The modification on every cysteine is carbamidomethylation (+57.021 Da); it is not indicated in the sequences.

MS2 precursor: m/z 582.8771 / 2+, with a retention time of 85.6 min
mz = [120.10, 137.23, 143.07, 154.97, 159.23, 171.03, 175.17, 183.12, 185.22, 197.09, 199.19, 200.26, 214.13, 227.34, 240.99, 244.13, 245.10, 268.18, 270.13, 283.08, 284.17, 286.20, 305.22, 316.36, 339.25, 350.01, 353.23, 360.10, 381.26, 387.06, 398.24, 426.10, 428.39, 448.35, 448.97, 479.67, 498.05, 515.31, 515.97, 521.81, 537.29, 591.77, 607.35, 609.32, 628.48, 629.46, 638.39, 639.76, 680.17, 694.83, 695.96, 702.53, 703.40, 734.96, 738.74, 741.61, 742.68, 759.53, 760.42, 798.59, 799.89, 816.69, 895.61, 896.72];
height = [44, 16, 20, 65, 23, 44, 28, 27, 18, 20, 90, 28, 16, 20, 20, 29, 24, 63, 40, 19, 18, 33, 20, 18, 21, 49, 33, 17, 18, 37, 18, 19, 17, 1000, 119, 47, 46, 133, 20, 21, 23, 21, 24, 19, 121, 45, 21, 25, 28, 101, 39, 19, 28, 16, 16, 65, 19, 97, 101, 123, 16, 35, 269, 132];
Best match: LGVPGILQVLR, probability 99%
Modifications: none
Calculated mass: 1163.7390 Da
Cleavages seen: 7 of 10
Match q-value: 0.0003
Residues whose order the peaks leave open: L1-G2, Q8-L10
Peaks accounted for:
171.03 → b2
175.17 → y1
339.25 → a4
448.35 → y8^2
515.31 → y4
537.29 → b6
628.48 → y5
629.46 → y5+i
741.61 → y6
742.68 → y6+i
760.42 → b8-H2O
798.59 → y7
895.61 → y8
896.72 → y8+i

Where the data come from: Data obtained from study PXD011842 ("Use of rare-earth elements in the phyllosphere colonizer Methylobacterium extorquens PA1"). Species sampled: Methylorubrum extorquens PA1. Recorded for this sample: strain: PA1; material: bacterial cells. Digestion of the proteins employed trypsin. MS/MS on Orbitrap Fusion, fragmentation by HCD. The fragment scans are low resolution (about ±0.5 m/z).